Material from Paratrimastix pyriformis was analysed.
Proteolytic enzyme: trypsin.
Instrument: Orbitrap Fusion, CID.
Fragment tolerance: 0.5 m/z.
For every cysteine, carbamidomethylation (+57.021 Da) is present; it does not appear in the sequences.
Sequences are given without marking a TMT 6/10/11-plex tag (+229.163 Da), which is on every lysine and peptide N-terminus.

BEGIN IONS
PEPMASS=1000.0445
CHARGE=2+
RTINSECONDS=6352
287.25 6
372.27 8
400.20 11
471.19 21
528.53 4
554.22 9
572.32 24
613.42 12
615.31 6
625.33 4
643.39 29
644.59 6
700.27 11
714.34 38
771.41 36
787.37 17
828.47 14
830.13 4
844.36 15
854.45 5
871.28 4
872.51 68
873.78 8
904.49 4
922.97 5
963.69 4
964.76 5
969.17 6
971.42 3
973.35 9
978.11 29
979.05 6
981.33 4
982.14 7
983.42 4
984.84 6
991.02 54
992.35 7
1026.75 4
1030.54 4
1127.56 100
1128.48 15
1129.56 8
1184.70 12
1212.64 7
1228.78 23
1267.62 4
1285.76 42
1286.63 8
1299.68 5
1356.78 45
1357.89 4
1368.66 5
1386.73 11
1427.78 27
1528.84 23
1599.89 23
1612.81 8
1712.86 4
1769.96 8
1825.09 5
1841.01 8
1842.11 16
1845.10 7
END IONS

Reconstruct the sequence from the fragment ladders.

The precursor has m/z 1000.0445 and charge 2+, which gives a neutral mass of 1998.074 Da.

For the y series, read from the C-terminus and start from water plus a proton (19.018):
y ion 613.42: +594.40 = a stretch of undetermined residues
y ion 700.27: +86.85 = S
y ion 787.37: +87.10 = S
y ion 973.35: +185.98 = W
y ion 1030.54: +57.19 = G
y ion 1127.56: +97.02 = P
y ion 1228.78: +101.22 = T
y ion 1285.76: +56.98 = G
y ion 1356.78: +71.02 = A
y ion 1427.78: +71.00 = A
y ion 1528.84: +101.06 = T
y ion 1599.89: +71.05 = A
y ion 1712.86: +112.97 = L/I
Mass difference, last y ion to MH+: 286.22 = G with the terminal +229.16

b series (read from the N-terminus; start 1.007, a proton):
b1 287.25: +286.24 = G with the terminal +229.16
b2 400.20: +112.95 = L/I
b3 471.19: +70.99 = A
b4 572.32: +101.13 = T
b5 643.39: +71.07 = A
b6 714.34: +70.95 = A
b7 771.41: +57.07 = G
b8 872.51: +101.10 = T
b10 1026.75: +154.24 = a gap consistent with G + P
b11 1212.64: +185.89 = W
b12 1299.68: +87.04 = S
b13 1386.73: +87.05 = S
b15 1612.81: +226.08 = a gap consistent with E + P, or L/I + L/I
b17 1825.09: +212.28 = a gap consistent with D + P, or L/I + V
Remaining mass between the last b ion and MH+ - H2O: 155.98 = R

Combined: GLATAAGTPGWSS(226.08 Da)(212.28 Da)R. These steps give only the mass of each gap. L = Leu or Ile.

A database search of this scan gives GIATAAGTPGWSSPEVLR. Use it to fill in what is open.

PE accounts for the 226.08 gap (calc. 226.095).
VL accounts for the 212.28 gap (calc. 212.152).
The whole peptide comes to 1998.074 Da, against 1998.074 measured.

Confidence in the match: very strong, 99%
Peak labels: b1 = 287.25, a2 = 372.27, b2 = 400.20, b3 = 471.19, b4-H2O = 554.22, b4 = 572.32, y5 = 613.42, a5 = 615.31, b5-H2O = 625.33, b5 = 643.39, b5 13C = 644.59, y6 = 700.27, b6 = 714.34, b7 = 771.41, y7 = 787.37, a8 = 844.36, b8-H2O = 854.45, b8 = 872.51, y8 = 973.35, p-H2O++ = 991.02, b10 = 1026.75, y9 = 1030.54, y10 = 1127.56, y10 13C = 1128.48, a11 = 1184.70, b11 = 1212.64, y11 = 1228.78, y12-H2O = 1267.62, y12 = 1285.76, y12 13C = 1286.63, b12 = 1299.68, y13 = 1356.78, y13 13C = 1357.89, b13-H2O = 1368.66, b13 = 1386.73, y14 = 1427.78, y15 = 1528.84, y16 = 1599.89, b15 = 1612.81, y17 = 1712.86, b17 = 1825.09